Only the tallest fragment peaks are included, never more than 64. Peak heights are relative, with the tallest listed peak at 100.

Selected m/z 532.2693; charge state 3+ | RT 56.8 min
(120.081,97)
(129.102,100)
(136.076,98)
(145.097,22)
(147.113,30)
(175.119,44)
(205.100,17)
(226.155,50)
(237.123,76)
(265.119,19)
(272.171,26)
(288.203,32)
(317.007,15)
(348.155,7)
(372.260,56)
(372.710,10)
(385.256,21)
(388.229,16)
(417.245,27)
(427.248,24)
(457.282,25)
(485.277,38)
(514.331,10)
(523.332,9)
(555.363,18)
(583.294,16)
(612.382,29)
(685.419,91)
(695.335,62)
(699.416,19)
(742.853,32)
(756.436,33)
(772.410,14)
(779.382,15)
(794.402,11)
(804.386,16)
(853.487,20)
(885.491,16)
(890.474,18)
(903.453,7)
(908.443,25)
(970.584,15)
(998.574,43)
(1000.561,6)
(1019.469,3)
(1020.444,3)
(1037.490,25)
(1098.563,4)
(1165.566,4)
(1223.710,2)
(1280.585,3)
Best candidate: TYTMTGSPGSGGLLPR
Estimated confidence: confident, 99%
Alternatives: none found
Mods: none; Chemical formula: C68H111N19O23S; Calculated monoisotopic mass: 1593.7821 Da; Precursor mass error: +2.5 ppm; Bonds covered: 9 of 15; From protein: Kinesin-like protein KIF23 (Kif23, E9Q5G3); Protein positions: 119-134; Observed mass: 1593.786 Da
Fragment ions: 136.076 = imm Y; 175.119 = y(1); 237.123 = a(2); 265.119 = b(2); 272.171 = y(2); 348.155 = b(3)-H2O; 385.256 = y(3); 427.248 = y(9)²⁺; 555.363 = y(5); 612.382 = y(6); 699.416 = y(7); 756.436 = y(8); 853.487 = y(9)
Looks chimeric with: LGFDKENVYDELR [z=3] - 288.203 = y(2); 417.245 = y(3); 695.335 = y(5); 794.402 = y(6); 804.386 = b(7); 903.453 = b(8); 908.443 = y(7); 1037.490 = y(8)

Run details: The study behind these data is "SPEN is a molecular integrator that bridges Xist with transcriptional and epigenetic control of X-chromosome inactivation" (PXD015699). The sample derives from Mus musculus. The sample: material: nuclear extract; extract: GFP-trap immunoprecipitate. Digestion enzyme: trypsin. Instrument: Q Exactive HF-X (fragmentation by HCD).